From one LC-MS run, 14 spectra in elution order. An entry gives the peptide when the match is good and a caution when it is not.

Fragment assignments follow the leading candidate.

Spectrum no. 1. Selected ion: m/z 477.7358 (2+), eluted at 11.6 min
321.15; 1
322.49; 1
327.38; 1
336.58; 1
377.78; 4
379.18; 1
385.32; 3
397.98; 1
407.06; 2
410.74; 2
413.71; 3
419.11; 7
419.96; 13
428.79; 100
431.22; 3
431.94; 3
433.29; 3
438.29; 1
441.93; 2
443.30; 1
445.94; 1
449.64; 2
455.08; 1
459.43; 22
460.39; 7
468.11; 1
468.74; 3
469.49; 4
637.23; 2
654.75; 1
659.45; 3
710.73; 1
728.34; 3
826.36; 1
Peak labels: none made
What it could be: unassigned
Observed mass: 953.457 Da

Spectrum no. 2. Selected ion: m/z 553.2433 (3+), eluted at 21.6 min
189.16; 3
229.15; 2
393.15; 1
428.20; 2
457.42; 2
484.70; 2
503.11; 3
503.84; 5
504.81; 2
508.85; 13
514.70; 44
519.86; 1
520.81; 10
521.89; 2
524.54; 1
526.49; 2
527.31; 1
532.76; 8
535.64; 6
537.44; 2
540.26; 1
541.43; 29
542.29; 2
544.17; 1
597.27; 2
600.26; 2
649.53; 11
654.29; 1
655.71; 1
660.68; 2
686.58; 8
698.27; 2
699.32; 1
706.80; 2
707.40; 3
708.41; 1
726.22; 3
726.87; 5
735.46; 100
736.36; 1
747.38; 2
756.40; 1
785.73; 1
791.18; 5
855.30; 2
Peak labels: 855.30 [y8] | 541.43 [y10^2] | 649.53 [y12^2] | 706.80 [y13^2] | 735.46 [y14^2] | 189.16 [b2] | 532.76 [y10-18^2] | 686.58 [y14-98^2] | 508.85 [b11-18^2] | 707.40 [b15-98^2] | 520.81 [p-98^3]
What it could be:
* STGDSQNLGSSS[+79.9663]PGRK | 40%
* STGDSQNLGS[+79.9663]SSPGRK | 35%
* STGDSQNLGSS[+79.9663]SPGRK | 25%
Positional isomers that this scan does not fully resolve.
Taxon: Mus musculus
Observed mass: 1656.708 Da

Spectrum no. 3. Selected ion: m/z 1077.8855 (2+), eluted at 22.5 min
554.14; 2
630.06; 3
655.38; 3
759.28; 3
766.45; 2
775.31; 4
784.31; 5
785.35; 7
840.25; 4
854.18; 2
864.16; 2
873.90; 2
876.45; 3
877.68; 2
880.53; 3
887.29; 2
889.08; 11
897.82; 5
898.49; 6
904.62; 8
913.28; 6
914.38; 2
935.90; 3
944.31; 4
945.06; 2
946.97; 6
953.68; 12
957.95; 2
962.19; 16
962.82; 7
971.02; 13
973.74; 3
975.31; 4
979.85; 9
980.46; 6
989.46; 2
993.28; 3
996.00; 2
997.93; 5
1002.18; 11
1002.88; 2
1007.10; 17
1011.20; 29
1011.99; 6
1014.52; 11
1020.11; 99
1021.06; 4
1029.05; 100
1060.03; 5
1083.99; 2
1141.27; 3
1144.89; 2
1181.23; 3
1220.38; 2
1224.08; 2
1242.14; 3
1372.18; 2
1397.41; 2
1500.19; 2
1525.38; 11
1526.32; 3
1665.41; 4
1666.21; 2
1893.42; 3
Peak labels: 630.06 [y5] | 759.28 [y6] | 887.29 [y7] | 1141.27 [y9] | 1242.14 [y10] | 655.38 [b6] | 784.31 [b7] | 913.28 [b8] | 1014.52 [b9] | 1181.23 [b10] | 1525.38 [b13] | 1011.20 [b17^2] | 876.45 [y8-98] | 766.45 [b7-18] | 1665.41 [b15-98] | 897.82 [b16-98^2] | 962.19 [b17-98^2] | 1002.18 [b17-18^2] | 1029.05 [p-98^2] | 914.38 [b8 M+1] | 1526.32 [b13 M+1] | 1666.21 [b15-98 M+1]
What it could be:
* KPAQETEETS[+79.9663]SQES[+79.9663]AEED | 85%
* KPAQETEETSS[+79.9663]QES[+79.9663]AEED | 10%
Positional isomers that this scan does not fully resolve.
Molecular formula: C78H125N21O46P2
Monoisotopic mass: 2153.7563 Da
Taxon: Mus musculus
Observed mass: 2153.756 Da

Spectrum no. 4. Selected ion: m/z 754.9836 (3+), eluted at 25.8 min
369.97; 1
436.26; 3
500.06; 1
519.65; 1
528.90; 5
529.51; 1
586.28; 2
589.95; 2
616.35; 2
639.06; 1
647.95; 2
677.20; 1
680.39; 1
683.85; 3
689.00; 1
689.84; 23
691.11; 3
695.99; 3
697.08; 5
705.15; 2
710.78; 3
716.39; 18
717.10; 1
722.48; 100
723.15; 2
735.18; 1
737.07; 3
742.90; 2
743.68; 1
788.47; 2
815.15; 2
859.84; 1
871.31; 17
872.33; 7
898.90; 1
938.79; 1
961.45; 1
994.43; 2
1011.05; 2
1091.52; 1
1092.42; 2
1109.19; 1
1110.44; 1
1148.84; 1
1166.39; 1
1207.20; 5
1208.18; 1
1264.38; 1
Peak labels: 616.35 [y5] | 871.31 [y8] | 436.26 [y8^2] | 528.90 [y10^2] | 1207.20 [b10] | 1166.39 [b11-98] | 722.48 [p-98^3] | 872.33 [y8 M+1] | 1208.18 [b10 M+1]
What it could be:
* SRS[+79.9663]GS[+79.9663]SQELDGKPSASPQER | 40%
* SRS[+79.9663]GSS[+79.9663]QELDGKPSASPQER | 20%
* SRSGS[+79.9663]S[+79.9663]QELDGKPSASPQER | 15%
* S[+79.9663]RSGS[+79.9663]SQELDGKPSASPQER | 10%
* something else | 15%
Positional isomers that this scan does not fully resolve.
Taxon: Mus musculus
Observed mass: 2261.929 Da

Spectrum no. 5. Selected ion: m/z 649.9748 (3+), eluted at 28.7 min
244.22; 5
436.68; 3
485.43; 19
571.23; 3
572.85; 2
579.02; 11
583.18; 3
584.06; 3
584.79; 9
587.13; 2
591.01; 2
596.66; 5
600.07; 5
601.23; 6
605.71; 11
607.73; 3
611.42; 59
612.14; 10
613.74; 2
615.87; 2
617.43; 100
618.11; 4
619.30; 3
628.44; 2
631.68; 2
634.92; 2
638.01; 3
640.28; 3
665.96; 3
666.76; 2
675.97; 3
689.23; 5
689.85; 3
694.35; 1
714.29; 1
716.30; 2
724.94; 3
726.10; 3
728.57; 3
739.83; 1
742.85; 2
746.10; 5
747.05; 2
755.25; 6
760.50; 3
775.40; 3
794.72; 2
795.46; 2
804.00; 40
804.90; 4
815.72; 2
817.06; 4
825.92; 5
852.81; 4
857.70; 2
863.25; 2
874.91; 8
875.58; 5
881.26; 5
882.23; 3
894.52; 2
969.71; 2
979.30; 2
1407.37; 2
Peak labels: 244.22 [y2] | 485.43 [y8^2] | 689.23 [y12^2] | 724.94 [y13^2] | 760.50 [y14^2] | 874.91 [y16^2] | 571.23 [b6] | 628.44 [b7] | 640.28 [y12-98^2] | 675.97 [y13-98^2] | 825.92 [y16-98^2] | 611.42 [b7-17] | 804.00 [b16-98^2] | 612.14 [y10^2 or y11-98^2] | 617.43 [p-98^3]
What it could be:
* AKTQAAGPSS[+79.9663]PPRPPT[+79.9663]PK | 75%
* AKTQAAGPS[+79.9663]SPPRPPT[+79.9663]PK | 20%
Positional isomers that this scan does not fully resolve.
Taxon: Mus musculus
Observed mass: 1946.903 Da

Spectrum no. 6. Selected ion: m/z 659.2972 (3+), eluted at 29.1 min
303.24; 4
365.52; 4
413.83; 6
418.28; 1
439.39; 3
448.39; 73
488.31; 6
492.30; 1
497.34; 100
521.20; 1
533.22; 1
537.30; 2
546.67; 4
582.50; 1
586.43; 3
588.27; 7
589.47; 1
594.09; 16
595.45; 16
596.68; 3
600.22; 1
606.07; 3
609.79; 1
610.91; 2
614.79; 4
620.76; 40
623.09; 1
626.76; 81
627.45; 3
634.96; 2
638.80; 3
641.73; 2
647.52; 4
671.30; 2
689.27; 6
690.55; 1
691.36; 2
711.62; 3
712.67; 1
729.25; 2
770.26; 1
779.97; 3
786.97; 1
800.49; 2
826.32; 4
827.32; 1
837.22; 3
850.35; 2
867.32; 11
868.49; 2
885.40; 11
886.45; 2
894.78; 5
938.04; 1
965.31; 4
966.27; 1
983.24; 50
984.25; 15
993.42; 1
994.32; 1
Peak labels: 303.24 [y2] | 497.34 [y8^2] | 595.45 [y10^2] | 638.80 [y11^2] | 983.24 [b9] | 779.97 [b14^2] | 448.39 [y8-98^2] | 689.27 [b7-98] | 867.32 [b8-17] | 885.40 [b9-98 or y15-18^2] | 626.76 [p-98^3] | 868.49 [b8-17 M+1] | 984.25 [b9 M+1]
What it could be:
* TSSKES[+79.9663]SPVPS[+79.9663]PTLDRK | 30%
* TSS[+79.9663]KESSPVPS[+79.9663]PTLDRK | 25%
* TS[+79.9663]SKESSPVPS[+79.9663]PTLDRK | 25%
* TSSKESS[+79.9663]PVPS[+79.9663]PTLDRK | 10%
Positional isomers that this scan does not fully resolve.
Taxon: Mus musculus
Observed mass: 1974.870 Da

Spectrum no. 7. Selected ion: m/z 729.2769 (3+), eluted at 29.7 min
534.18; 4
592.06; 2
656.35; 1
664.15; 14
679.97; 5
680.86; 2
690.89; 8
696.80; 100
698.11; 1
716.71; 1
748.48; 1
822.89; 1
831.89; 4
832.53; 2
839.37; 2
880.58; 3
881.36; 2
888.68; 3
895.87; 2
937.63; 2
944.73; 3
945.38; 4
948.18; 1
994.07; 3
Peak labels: 534.18 [y8^2] | 880.58 [y13^2] | 994.07 [y15^2] | 690.89 [y11-98^2] | 831.89 [y13-98^2] | 888.68 [y14-98^2] | 944.73 [y15-98^2] | 696.80 [p-98^3]
What it could be:
* AKILS[+79.9663]DS[+79.9663]EDC[+57.0215]EEKC[+57.0215]GER | 90%
Molecular formula: C79H134N24O40P2S2
Monoisotopic mass: 2184.8106 Da
Taxon: Mus musculus
Observed mass: 2184.809 Da

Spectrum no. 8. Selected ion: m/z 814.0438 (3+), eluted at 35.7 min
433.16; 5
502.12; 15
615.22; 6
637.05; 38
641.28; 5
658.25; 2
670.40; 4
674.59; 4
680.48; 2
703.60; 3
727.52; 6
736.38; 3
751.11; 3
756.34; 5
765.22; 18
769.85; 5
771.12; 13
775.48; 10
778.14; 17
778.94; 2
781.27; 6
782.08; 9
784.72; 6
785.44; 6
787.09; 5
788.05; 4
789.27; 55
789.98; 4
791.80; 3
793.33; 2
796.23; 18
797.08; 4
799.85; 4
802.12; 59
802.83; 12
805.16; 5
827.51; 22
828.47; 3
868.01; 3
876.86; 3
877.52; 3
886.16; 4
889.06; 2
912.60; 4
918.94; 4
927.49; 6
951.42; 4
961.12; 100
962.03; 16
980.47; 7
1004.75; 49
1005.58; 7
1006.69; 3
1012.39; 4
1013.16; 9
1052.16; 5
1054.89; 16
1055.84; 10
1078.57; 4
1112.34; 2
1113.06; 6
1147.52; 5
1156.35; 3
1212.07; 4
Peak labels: 1078.57 [y9] | 637.05 [y11^2] | 727.52 [y12^2] | 778.14 [y13^2] | 827.51 [y14^2] | 961.12 [y17^2] | 1004.75 [y18^2] | 1054.89 [y19^2] | 771.12 [y21^3] | 433.16 [b4] | 765.22 [y21-18^3] | 502.12 [b5-18]
What it could be:
* [+42.0106]-SSDTSPAVVTT[+79.9663]PPPPSMPHKER | 90%
* [+42.0106]-SSDTSPAVVT[+79.9663]TPPPPSMPHKER | 10%
Positional isomers that this scan does not fully resolve.
Molecular formula: C101H163N28O38PS
Monoisotopic mass: 2439.1141 Da
Taxon: Mus musculus
Observed mass: 2439.110 Da

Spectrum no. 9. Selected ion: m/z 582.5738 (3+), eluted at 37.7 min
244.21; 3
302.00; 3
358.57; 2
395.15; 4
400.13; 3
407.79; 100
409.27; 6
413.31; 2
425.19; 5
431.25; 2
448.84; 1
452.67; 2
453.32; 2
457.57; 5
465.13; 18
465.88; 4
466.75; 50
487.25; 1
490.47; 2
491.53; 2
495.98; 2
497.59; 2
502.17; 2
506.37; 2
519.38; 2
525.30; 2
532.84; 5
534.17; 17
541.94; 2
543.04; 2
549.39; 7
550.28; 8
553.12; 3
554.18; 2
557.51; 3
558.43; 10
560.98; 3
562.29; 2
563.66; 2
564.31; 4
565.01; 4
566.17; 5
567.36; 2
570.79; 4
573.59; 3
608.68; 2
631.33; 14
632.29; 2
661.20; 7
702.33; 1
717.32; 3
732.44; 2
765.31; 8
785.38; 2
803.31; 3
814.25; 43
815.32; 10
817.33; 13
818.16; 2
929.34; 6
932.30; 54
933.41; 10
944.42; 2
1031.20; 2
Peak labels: 425.19 [y3] | 717.32 [y5] | 814.25 [y6] | 407.79 [y6^2] | 929.34 [y7] | 465.13 [y7^2] | 558.43 [y8^2] | 502.17 [b4] | 631.33 [b5] | 817.33 [b6] | 409.27 [b6^2] | 932.30 [b7] | 466.75 [b7^2] | 661.20 [b10^2] | 632.29 [b5 M+1] | 815.32 [y6 M+1] | 818.16 [b6 M+1] | 933.41 [b7 M+1]
What it could be:
* SREEEWDPEYT[+79.9663]PK | 98%
Molecular formula: C73H105N18O30P
Monoisotopic mass: 1744.6982 Da
Taxon: Mus musculus
Observed mass: 1744.700 Da

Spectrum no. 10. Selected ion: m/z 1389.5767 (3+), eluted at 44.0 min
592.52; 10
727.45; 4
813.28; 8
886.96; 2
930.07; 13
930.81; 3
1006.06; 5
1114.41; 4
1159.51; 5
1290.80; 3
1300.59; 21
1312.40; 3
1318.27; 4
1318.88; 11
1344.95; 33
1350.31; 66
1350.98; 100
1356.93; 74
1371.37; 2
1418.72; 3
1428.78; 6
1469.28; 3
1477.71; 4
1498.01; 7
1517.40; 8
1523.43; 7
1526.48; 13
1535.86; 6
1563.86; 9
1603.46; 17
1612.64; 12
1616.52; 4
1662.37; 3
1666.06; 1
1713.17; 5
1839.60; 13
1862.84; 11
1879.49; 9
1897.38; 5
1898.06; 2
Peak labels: 592.52 [y11^2] | 813.28 [y15^2] | 886.96 [y16^2] | 1159.51 [y21^2] | 1300.59 [y23^2] | 1350.31 [y24^2] | 1498.01 [y26^2] | 1526.48 [y27^2] | 1612.64 [y29^2] | 1898.06 [b35^2] | 727.45 [y7-18] | 1477.71 [y27-98^2] | 1563.86 [y29-98^2] | 1713.17 [y32-98^2] | 1862.84 [y35-98^2] | 1356.93 [p-98^3]
What it could be:
* ESQSVLIADGDGS[+79.9663]EVS[+79.9663]DEEEASFPSEERKPGAGEDTPR | 45%
* ESQSVLIADGDGS[+79.9663]EVSDEEEAS[+79.9663]FPSEERKPGAGEDTPR | 40%
* something else | 15%
Positional isomers that this scan does not fully resolve.
Taxon: Mus musculus
Observed mass: 4165.708 Da

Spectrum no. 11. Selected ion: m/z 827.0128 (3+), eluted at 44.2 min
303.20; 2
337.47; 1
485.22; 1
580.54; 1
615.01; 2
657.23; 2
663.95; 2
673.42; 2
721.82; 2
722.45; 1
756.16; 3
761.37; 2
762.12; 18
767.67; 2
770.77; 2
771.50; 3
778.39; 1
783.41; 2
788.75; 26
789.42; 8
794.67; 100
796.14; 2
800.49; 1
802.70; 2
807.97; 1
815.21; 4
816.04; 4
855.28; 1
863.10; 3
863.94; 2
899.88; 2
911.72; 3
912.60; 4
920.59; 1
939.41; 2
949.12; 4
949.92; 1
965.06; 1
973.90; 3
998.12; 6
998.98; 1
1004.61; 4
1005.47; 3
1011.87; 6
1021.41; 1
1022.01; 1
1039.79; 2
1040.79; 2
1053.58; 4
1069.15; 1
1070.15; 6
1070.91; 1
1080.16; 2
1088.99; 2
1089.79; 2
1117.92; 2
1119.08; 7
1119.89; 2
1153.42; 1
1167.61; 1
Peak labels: 770.77 [y13^2] | 911.72 [y15^2] | 998.12 [y17^2] | 1119.08 [y19^2] | 657.23 [b6] | 939.41 [b8] | 762.12 [y13-18^2] | 863.10 [y15-98^2] | 949.12 [y17-98^2] | 1053.58 [y18-18^2] | 1070.15 [y19-98^2] | 788.75 [y7 or y20^3] | 794.67 [p-98^3]
What it could be:
* NKLEGDS[+79.9663]DVDS[+79.9663]ELEDRVDGVK | 99%
Molecular formula: C94H157N27O47P2
Monoisotopic mass: 2478.0200 Da
Taxon: Mus musculus
Observed mass: 2478.017 Da

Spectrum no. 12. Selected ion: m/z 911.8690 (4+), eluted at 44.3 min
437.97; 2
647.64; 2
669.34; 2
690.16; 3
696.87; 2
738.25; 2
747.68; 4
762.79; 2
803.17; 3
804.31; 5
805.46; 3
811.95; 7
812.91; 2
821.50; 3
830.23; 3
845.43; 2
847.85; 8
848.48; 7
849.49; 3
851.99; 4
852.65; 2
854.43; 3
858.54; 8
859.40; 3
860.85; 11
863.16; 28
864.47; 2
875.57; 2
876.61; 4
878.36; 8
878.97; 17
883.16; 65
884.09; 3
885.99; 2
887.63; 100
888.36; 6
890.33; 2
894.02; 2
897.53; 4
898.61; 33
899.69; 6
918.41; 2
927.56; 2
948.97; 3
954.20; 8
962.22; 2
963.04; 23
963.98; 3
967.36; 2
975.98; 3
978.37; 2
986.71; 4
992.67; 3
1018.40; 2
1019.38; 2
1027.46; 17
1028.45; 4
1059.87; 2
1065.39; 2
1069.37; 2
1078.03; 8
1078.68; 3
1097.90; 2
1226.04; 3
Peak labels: 847.85 [y14^2] | 898.61 [y15^2] | 963.04 [y16^2] | 1027.46 [y17^2] | 1078.03 [y18^2] | 1226.04 [y20^2] | 1065.39 [b9] | 975.98 [b16^2] | 696.87 [b12-98^2] | 876.61 [b15-98^2] | 860.85 [b14^2 or y21^3] | 887.63 [p-98^4]
What it could be:
* THIVFAS[+79.9663]DNES[+79.9663]ETEETSTQEQSC[+57.0215]PEKELMK | 70%
* T[+79.9663]HIVFASDNES[+79.9663]ETEETSTQEQSC[+57.0215]PEKELMK | 15%
* something else | 15%
Positional isomers that this scan does not fully resolve.
Taxon: Mus musculus
Observed mass: 3643.447 Da

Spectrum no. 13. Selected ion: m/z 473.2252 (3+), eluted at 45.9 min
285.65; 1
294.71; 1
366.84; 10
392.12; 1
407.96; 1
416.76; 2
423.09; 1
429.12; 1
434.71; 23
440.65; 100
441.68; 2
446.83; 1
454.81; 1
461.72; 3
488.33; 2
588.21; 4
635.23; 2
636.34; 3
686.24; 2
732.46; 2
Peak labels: 488.33 [y4] | 732.46 [y6] | 366.84 [y6^2] | 686.24 [b5] | 636.34 [b10^2] | 588.21 [b5-98] | 440.65 [p-98^3]
What it could be:
* RQS[+79.9663]SFPFNLNK | 60%
* RQSS[+79.9663]FPFNLNK | 40%
Positional isomers that this scan does not fully resolve.
Taxon: Mus musculus
Observed mass: 1416.654 Da

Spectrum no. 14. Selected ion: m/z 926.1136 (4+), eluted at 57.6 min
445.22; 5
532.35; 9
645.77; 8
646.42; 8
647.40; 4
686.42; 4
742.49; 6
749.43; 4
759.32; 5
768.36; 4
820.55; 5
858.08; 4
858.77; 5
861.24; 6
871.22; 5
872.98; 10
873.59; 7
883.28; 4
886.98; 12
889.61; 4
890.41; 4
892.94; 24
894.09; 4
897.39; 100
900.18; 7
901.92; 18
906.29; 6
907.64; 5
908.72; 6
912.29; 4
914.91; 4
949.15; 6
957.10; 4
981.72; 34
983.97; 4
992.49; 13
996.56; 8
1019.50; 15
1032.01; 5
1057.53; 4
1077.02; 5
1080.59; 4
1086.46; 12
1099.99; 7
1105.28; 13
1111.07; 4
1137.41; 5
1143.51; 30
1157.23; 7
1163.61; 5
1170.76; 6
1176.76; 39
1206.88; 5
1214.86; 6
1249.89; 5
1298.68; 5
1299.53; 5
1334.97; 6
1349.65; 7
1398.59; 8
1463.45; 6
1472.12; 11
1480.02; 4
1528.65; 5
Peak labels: 445.22 [y4] | 532.35 [y5] | 646.42 [y6] | 1176.76 [y11] | 645.77 [y12^2] | 996.56 [y18^2] | 686.42 [b11^2] | 1163.61 [b19^2] | 1398.59 [b24^2] | 1472.12 [b25^2] | 1528.65 [b26^2] | 742.49 [y7-17] | 889.61 [y8-17] | 749.43 [b13-98^2] | 992.49 [b17-98^2] | 1249.89 [b22-98^2] | 1349.65 [b24-98^2] | 901.92 [p-98^4] | 647.40 [y6 M+1]
What it could be:
* VREDDEDS[+79.9663]DDDGS[+79.9663]DEEIDESLAAQFLNSGNVR | 90%
Molecular formula: C141H219N41O72P2
Monoisotopic mass: 3700.4211 Da
Taxon: Mus musculus
Observed mass: 3700.425 Da

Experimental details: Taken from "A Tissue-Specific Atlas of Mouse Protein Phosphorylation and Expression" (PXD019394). The biological source of the sample is Mus musculus. Conditions of this sample: run type: fraction series; material: testis; extract: phosphopeptides, SCX-IMAC enrichment; fraction: 10. Protein digestion was performed with trypsin. The mass spectrometer used was LTQ Orbitrap, with CID as the fragmentation method. Fragment m/z values are accurate only to about 0.5.